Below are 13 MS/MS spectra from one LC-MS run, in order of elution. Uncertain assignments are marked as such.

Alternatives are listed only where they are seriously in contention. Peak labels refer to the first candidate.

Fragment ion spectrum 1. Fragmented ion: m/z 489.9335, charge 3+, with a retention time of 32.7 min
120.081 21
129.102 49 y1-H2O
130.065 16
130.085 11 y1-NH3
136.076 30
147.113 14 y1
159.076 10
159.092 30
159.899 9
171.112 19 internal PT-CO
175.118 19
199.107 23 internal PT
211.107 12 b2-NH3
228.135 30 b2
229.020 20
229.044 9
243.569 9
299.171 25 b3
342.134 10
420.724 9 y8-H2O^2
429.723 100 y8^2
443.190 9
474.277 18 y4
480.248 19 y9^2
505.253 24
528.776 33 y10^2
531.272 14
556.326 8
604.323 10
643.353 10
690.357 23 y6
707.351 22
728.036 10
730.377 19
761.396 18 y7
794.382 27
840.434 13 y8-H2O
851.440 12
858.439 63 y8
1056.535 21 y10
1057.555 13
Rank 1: VQALPTPATN(deam)GNRK (prob. 0.95)
Theoretical neutral mass: 1466.7841 Da
Precursor mass error: -3.7 ppm
Intensity explained: 58%
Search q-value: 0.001
Organism: Homo sapiens

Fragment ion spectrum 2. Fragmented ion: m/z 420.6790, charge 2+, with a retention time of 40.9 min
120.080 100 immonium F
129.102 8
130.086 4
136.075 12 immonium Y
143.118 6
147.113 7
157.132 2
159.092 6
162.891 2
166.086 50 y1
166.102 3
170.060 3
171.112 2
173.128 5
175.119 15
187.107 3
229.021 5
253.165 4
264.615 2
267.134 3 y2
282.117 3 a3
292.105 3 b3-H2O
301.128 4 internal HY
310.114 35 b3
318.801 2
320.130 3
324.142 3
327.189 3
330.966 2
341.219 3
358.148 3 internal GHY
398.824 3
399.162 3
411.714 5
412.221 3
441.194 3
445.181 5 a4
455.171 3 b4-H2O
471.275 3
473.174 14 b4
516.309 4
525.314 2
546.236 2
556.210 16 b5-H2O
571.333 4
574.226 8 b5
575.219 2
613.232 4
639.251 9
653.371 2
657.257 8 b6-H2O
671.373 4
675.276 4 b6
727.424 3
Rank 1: DGHYTTF (prob. 0.85)
Theoretical neutral mass: 839.3450 Da
Precursor mass error: -1.8 ppm
Intensity explained: 64%
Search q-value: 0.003
Organism: Homo sapiens
Specificity: one end was not made by the enzyme

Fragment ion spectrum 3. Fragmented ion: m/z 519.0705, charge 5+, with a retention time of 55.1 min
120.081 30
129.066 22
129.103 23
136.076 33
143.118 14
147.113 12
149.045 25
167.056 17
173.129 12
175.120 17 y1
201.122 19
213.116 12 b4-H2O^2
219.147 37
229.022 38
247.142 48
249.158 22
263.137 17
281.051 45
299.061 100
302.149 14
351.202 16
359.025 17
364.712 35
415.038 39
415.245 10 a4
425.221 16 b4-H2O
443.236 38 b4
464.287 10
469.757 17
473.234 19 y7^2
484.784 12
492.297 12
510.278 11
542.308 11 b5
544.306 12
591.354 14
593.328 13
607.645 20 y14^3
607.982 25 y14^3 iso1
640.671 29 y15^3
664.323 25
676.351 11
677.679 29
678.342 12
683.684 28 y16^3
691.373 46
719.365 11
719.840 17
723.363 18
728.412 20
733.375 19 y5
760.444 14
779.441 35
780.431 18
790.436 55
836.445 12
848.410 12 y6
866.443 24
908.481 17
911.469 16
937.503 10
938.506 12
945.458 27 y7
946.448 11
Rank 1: RGQTVEVLERPHDKPDWC(cam)LVR picked at isotope +1 (prob. 0.85)
Theoretical neutral mass: 2589.3234 Da
Intensity explained: 20%
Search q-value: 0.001
Organism: Homo sapiens

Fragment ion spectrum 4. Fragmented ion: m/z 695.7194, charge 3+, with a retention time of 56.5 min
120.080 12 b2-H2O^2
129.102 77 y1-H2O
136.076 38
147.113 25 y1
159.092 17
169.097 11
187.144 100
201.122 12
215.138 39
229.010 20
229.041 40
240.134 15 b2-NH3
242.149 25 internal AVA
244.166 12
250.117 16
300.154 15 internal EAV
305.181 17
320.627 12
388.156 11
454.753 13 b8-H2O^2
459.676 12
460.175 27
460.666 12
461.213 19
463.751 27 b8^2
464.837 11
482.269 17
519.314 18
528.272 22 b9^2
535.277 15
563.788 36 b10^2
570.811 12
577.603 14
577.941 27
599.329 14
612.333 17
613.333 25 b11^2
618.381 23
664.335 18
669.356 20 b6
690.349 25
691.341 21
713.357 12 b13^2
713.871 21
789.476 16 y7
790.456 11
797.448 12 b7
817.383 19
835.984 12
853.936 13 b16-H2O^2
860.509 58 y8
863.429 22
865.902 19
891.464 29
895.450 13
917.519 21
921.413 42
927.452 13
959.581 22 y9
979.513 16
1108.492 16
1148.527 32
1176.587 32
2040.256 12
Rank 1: (cam)-KAESPVKEEAVAEVVTITK (prob. 0.40) or K(cam)AESPVKEEAVAEVVTITK (prob. 0.20) or KAE(cam)SPVKEEAVAEVVTITK (prob. 0.05) or KAESPVK(cam)EEAVAEVVTITK (prob. 0.05)
Localization is not certain.

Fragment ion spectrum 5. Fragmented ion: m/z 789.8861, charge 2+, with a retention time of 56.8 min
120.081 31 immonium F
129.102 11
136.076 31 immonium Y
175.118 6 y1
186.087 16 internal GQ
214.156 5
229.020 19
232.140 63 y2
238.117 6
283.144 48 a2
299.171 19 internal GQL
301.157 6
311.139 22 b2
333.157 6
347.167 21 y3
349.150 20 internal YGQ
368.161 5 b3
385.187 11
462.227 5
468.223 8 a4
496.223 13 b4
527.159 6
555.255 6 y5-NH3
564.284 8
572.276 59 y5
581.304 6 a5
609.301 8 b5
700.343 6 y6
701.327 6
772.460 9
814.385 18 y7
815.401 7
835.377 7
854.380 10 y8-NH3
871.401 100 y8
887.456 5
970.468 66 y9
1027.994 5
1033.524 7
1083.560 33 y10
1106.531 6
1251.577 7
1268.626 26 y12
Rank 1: FYGQLVGNQPQN(deam)GR (prob. 0.99)
Theoretical neutral mass: 1577.7587 Da
Precursor mass error: -0.6 ppm
Intensity explained: 82%
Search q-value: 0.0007
Organism: Homo sapiens

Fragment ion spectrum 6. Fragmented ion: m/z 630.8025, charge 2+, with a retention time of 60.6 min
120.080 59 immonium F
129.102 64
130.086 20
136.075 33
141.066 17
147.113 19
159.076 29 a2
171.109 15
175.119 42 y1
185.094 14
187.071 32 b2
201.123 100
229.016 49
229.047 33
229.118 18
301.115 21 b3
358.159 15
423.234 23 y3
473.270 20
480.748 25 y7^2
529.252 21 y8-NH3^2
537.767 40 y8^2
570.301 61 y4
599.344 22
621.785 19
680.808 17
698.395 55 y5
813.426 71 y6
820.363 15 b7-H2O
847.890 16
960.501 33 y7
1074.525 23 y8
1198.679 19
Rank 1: GENFDKFFTR (prob. 0.99)
Theoretical neutral mass: 1259.5935 Da
Precursor mass error: -2.4 ppm
Intensity explained: 52%
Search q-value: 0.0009
Organism: Homo sapiens
Specificity: one end was not made by the enzyme

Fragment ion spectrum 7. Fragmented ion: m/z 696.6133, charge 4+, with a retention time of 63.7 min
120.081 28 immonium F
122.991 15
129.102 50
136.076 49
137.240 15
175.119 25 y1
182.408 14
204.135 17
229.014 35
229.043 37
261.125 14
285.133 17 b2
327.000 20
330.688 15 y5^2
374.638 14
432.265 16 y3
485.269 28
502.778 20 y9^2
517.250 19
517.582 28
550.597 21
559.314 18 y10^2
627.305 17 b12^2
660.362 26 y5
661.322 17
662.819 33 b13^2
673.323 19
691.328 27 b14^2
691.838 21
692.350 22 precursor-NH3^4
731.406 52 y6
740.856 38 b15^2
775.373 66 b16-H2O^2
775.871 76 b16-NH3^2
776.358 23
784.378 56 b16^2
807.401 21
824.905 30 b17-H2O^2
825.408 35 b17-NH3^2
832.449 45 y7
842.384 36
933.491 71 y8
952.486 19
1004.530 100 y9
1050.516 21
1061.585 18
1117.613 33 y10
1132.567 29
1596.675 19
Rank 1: HFNTGPKPN(deam)STAAGVSVIATTALDKER (prob. 0.45) or HFN(deam)TGPKPNSTAAGVSVIATTALDKER (prob. 0.45)
Localization is not certain.
Organism: Homo sapiens

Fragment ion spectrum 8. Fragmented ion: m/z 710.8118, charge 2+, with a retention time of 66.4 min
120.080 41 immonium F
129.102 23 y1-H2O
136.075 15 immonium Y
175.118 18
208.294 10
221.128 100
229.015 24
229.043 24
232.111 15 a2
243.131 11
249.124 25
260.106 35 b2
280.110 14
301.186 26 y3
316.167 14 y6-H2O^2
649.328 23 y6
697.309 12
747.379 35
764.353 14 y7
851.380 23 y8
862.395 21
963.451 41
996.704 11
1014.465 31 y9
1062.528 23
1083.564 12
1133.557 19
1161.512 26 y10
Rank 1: VC(cam)FYSN(deam)SFNPGK (prob. 0.95)
Theoretical neutral mass: 1419.6129 Da
Precursor mass error: -2.7 ppm
Intensity explained: 42%
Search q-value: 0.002
Organism: Homo sapiens

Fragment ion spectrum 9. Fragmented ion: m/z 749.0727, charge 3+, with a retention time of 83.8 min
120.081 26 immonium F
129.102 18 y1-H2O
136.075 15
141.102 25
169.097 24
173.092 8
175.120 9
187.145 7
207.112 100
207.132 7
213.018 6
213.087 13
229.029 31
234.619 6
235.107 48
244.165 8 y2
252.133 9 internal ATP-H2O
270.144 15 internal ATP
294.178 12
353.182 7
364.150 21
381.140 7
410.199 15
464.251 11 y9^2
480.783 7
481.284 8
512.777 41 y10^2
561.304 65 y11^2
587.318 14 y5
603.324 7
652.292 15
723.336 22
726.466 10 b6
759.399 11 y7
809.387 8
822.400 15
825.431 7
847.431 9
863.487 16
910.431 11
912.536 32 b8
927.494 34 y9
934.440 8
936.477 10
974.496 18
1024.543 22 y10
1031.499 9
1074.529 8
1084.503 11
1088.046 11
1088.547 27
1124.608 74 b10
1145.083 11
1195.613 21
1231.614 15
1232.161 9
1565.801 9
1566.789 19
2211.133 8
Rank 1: RPVFILGEPDPPPAATPVM(ox)PK (prob. 0.85)
Theoretical neutral mass: 2244.1977 Da
Precursor mass error: -0.6 ppm
Intensity explained: 36%
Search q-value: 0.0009
Organism: Homo sapiens

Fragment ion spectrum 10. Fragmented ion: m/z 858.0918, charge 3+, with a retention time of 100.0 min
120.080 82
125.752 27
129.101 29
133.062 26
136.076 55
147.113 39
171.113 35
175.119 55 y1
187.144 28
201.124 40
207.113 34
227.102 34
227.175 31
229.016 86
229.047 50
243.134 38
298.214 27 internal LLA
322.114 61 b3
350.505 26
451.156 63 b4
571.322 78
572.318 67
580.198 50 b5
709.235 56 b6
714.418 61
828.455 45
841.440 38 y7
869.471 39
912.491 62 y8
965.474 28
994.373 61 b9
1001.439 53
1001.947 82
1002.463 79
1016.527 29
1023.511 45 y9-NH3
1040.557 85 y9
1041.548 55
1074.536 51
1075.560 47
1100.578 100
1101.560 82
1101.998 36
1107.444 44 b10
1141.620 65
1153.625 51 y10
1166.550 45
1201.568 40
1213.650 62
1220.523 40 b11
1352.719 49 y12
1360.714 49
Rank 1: SN(-nh3)HEEEVADLLAQIQASHITVER (prob. 0.70)

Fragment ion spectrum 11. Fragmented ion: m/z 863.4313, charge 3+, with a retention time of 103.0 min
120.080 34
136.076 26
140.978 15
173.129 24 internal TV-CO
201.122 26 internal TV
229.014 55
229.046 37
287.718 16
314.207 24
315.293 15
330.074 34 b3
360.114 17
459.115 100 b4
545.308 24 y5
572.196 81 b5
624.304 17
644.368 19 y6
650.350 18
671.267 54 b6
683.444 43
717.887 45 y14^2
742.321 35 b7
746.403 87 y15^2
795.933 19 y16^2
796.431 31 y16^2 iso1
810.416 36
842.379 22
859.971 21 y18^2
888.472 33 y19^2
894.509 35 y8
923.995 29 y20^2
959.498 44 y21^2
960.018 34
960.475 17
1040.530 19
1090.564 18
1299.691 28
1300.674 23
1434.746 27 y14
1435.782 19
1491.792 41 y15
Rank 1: C(pyrocam)GEELVAAGGAVGPGADTVHLVGLAER (prob. 0.70)

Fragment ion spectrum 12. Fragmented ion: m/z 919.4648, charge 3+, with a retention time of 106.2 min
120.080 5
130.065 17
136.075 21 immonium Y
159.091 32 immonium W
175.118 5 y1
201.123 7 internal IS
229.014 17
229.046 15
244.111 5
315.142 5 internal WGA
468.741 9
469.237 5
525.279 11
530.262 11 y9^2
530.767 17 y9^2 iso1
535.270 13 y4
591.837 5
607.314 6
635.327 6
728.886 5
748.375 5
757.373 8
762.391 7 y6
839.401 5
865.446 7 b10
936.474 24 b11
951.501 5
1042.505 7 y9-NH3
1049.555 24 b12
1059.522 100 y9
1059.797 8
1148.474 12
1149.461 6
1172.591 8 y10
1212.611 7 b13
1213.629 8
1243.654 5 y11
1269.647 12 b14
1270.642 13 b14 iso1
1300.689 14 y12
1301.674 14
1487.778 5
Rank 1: VPSAGADGPLALYGWGALPAENISLC(cam)R picked at isotope +1 (prob. 0.90)
Theoretical neutral mass: 2754.3799 Da
Intensity explained: 65%
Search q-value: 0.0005
Organism: Homo sapiens

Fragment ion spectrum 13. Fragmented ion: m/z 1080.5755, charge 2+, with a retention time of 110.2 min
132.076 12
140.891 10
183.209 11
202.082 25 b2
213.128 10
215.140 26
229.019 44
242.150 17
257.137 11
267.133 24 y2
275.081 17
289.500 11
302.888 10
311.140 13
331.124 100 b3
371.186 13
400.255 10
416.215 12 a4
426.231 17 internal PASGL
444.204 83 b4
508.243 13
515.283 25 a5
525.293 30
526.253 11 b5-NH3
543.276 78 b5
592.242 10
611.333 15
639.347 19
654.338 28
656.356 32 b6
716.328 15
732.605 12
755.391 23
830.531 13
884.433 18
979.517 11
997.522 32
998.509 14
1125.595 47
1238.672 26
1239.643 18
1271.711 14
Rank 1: SNEIVLPASGLVETELQLTF (prob. 0.85)
Theoretical neutral mass: 2159.1362 Da
Precursor mass error: +0.1 ppm
Intensity explained: 41%
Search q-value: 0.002
Organism: Homo sapiens
Specificity: one end was not made by the enzyme

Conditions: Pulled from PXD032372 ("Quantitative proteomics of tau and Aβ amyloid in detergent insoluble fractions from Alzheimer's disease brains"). The sample was prepared from Homo sapiens. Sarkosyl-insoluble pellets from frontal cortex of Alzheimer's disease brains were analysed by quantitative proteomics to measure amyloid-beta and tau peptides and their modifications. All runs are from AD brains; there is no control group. Sample details: material: frontal cortex; clinical group: Alzheimer's disease. The proteins were cleaved with trypsin. Instrument: Orbitrap Eclipse, HCD.